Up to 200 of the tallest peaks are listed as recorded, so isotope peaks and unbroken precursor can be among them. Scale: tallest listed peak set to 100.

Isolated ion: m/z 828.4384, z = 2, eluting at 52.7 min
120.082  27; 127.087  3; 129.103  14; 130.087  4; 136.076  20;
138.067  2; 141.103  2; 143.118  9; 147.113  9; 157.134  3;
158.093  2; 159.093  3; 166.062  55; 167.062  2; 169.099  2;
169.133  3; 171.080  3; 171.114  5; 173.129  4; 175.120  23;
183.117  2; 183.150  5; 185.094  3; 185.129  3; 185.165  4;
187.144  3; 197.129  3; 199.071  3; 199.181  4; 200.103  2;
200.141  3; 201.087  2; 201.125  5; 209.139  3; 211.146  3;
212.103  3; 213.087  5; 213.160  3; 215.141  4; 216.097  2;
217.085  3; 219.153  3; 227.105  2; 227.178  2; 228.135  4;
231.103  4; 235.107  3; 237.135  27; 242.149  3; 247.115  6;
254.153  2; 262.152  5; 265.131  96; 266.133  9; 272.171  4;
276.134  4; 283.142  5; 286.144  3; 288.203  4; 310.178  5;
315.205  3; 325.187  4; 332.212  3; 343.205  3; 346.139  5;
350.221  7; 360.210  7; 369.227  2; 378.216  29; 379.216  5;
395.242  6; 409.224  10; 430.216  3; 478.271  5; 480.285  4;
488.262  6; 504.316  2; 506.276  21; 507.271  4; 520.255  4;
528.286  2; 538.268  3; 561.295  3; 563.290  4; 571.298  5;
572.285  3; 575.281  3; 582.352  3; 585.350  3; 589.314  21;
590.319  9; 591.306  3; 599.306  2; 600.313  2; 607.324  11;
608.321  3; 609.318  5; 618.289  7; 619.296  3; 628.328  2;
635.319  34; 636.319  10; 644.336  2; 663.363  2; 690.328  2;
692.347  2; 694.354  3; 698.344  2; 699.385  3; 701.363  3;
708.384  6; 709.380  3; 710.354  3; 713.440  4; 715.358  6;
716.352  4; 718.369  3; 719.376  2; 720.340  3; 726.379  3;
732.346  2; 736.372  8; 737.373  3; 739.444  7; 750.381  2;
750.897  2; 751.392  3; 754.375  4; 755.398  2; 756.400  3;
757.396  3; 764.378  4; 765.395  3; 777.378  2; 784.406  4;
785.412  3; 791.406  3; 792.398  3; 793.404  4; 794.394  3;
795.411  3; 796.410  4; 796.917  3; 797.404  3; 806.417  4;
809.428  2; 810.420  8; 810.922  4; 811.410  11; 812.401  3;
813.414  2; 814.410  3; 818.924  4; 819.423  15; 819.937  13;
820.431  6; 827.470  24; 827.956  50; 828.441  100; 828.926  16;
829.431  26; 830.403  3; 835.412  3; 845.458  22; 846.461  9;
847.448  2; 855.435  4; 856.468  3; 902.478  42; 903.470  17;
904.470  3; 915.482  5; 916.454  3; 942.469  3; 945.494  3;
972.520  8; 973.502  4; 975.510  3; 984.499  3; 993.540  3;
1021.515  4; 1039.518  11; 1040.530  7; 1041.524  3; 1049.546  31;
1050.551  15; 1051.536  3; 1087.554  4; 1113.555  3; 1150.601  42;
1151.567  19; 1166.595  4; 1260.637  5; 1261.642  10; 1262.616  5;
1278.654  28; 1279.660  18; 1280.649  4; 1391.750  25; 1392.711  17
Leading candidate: [Formyl]-HVLQTFGPIPEFSR
Certainty: 0.90
Could also be: none
Mods: formylation on the N-terminus; Molecular formula: C77H114N20O21; Theoretical neutral mass: 1654.8467 Da; Error: +9.4 ppm; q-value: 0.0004; Species: Homo sapiens; Measured neutral mass: 1654.862 Da; Stretches of unproven order: P8-I9
Explained peaks: 120.082 -> Imm-F, 138.067 -> a1+, 158.093 -> y1-NH3+, 166.062 -> b1+, 175.120 -> y1+, 183.150 -> int PI-CO, 185.165 -> int VL-CO, 211.146 -> int PI, 213.160 -> int VL, 227.105 -> int PE, 235.107 -> int FS, 237.135 -> a2+, 242.149 -> int LQ, 262.152 -> y2+, 265.131 -> b2+, 266.133 -> b2+ M+1, 350.221 -> a3+, 360.210 -> b3-H2O+, 378.216 -> b3+, 379.216 -> b3+ M+1, 409.224 -> y3+, 488.262 -> b4-H2O+, 506.276 -> b4+, 520.255 -> y4-H2O+, 538.268 -> y4+, 589.314 -> b5-H2O+, 590.319 -> b5-H2O+ M+1, 607.324 -> b5+, 608.321 -> b5+ M+1, 618.289 -> y5-NH3+, 619.296 -> y5-NH3+ M+1, 635.319 -> y5+, 636.319 -> y5+ M+1, 793.404 -> b7-H2O+, 794.394 -> b7-NH3+, 811.410 -> b7+, 819.423 -> precursor-H2O++, 828.441 -> precursor++, 845.458 -> y7+, 846.461 -> y7+ M+1, 902.478 -> y8+, 1049.546 -> y9+, 1050.551 -> y9+ M+1, 1150.601 -> y10+, 1260.637 -> y11-H2O+, 1278.654 -> y11+, 1279.660 -> y11+ M+1, 1391.750 -> y12+

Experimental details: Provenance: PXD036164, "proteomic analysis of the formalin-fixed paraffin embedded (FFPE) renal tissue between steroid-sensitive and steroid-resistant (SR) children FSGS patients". The sample originates from Homo sapiens. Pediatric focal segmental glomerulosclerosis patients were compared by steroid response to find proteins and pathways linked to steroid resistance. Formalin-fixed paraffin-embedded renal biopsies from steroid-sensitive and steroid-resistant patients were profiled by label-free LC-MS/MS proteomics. Conditions of this sample: material: kidney biopsy, formalin-fixed paraffin-embedded; clinical group: focal segmental glomerulosclerosis (children). The protease here was trypsin. Which instrument and fragmentation? Q Exactive HF and HCD.